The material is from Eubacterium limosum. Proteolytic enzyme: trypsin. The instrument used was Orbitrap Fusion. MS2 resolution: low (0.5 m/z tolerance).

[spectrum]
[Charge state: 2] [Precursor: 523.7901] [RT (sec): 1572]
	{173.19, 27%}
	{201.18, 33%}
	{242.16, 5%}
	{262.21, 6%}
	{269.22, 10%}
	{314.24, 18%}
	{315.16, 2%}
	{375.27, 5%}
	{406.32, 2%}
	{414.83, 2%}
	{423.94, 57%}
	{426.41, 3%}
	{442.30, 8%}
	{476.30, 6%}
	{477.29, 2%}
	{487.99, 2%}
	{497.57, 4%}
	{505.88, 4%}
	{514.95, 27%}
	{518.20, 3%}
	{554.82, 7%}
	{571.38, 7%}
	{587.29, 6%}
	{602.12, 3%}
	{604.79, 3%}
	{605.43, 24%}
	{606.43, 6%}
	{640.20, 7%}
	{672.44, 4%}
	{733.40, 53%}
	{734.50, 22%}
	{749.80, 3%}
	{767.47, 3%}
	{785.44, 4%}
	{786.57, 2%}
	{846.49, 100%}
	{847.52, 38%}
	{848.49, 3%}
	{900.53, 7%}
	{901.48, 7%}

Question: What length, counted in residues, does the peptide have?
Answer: A total of 9 residues.

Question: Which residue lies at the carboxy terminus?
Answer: Lysine, i.e. K.

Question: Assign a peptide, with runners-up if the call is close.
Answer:
- SLLQETLDK, high

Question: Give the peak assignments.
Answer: a2 at 173.19 | b2 at 201.18 | y2 at 262.21 | b3 at 314.24 | y3 at 375.27 | y7++ at 423.94 | b4 at 442.30 | y4 at 476.30 | y4 M+1 at 477.29 | prec-H2O++ at 514.95 | b5 at 571.38 | y5-H2O at 587.29 | y5 at 605.43 | y5 M+1 at 606.43 | b6 at 672.44 | y6 at 733.40 | y6 M+1 at 734.50 | b7-H2O at 767.47 | b7 at 785.44 | b7 M+1 at 786.57 | y7 at 846.49 | y7 M+1 at 847.52 | b8 at 900.53

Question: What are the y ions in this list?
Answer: y2, y3, y4, y5, y6 and y7.

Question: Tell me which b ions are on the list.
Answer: b2, b3, b4, b5, b6, b7 and b8.